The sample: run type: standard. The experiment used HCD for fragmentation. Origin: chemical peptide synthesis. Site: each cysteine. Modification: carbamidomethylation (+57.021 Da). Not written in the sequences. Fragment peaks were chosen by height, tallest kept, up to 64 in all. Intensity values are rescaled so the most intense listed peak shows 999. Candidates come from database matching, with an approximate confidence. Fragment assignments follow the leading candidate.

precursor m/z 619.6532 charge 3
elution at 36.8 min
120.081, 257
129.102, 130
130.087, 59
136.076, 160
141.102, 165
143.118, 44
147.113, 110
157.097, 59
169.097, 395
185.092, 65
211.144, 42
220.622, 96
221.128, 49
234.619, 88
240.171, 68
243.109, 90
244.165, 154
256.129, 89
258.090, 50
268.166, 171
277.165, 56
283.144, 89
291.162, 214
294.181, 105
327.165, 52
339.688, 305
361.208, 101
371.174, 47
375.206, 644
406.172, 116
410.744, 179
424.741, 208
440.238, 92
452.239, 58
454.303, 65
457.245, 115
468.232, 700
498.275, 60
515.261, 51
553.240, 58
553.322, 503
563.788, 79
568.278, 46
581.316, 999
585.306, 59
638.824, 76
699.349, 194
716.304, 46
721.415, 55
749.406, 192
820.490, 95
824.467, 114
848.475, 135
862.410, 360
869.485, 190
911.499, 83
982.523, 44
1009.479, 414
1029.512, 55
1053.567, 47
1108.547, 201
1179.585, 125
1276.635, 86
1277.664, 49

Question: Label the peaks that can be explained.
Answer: y1 147.113, y2 294.181, y3 457.245, y4 585.306, y5 699.349, y6 862.410, y7 1009.479, y8 1108.547, y9 1179.585, y10 1276.635, y10²⁺ 638.824, b4 468.232, b4²⁺ 234.619, b5 581.316, b5²⁺ 291.162, b6²⁺ 339.688, b7 749.406, b7²⁺ 375.206, b8 848.475, b8²⁺ 424.741, b9²⁺ 498.275, y1-H2O 129.102, y1-NH3 130.087, y4-NH3 568.278, a4 440.238, a5 553.322, a7 721.415, internal PA-CO 141.102, internal PA 169.097, internal LP 211.144, internal NQ 243.109, internal PAV 268.166, internal YNQ 406.172, internal FYNQ 553.240, Imm-F 120.081, Imm-Y 136.076

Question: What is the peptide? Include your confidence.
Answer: SRSHLPAVFYNQYFK 99%

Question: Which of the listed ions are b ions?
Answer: b4, b5, b6, b7, b8 and b9.